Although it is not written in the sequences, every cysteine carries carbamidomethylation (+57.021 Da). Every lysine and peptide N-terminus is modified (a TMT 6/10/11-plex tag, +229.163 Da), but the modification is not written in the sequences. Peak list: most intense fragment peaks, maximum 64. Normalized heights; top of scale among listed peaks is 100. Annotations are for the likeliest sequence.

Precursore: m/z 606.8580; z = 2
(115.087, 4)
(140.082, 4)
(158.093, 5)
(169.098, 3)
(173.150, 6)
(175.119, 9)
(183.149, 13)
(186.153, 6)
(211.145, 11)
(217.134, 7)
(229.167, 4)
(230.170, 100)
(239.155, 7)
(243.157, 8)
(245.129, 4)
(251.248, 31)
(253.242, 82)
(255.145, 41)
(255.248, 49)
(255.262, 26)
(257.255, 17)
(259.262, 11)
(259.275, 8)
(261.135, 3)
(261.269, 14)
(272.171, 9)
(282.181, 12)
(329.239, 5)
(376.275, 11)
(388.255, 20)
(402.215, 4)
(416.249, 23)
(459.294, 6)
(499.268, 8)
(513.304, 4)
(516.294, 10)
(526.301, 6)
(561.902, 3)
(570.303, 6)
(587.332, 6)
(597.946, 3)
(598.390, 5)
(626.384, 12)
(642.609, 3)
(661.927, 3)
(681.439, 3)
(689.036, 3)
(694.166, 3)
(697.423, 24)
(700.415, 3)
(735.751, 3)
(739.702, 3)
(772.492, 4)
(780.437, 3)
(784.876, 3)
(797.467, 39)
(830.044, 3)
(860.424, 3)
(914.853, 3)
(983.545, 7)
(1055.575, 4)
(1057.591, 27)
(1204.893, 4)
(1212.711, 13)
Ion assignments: 175.12 (y1), 272.17 (y2), 516.29 (y4), 587.33 (y5), 700.42 (y6), 797.47 (y7), 416.25 (b1), 513.30 (b2), 626.38 (b3), 697.42 (b4), 158.09 (y1-NH3), 255.15 (y2-NH3), 402.22 (y3-NH3), 499.27 (y4-NH3), 570.30 (y5-NH3), 780.44 (y7-NH3), 388.26 (a1), 598.39 (a3), 1212.71 (p), 282.18 (internal PIA), 526.30 (internal PIAPF), 230.17 (whole tag)
Sequences that fit:
* WPIAPFPR (prob. 99%)
Modified residues: only the fixed ones
Elemental formula: C58[13C]4H90N13[15N]O11
Precursor error: -0.3 ppm
Order taken from the database: P5-F6

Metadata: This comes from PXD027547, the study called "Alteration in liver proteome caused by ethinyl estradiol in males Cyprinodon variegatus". Species sampled: Cyprinodon variegatus. The digesting enzyme was trypsin. Mass spectrometer used: LTQ Orbitrap Elite.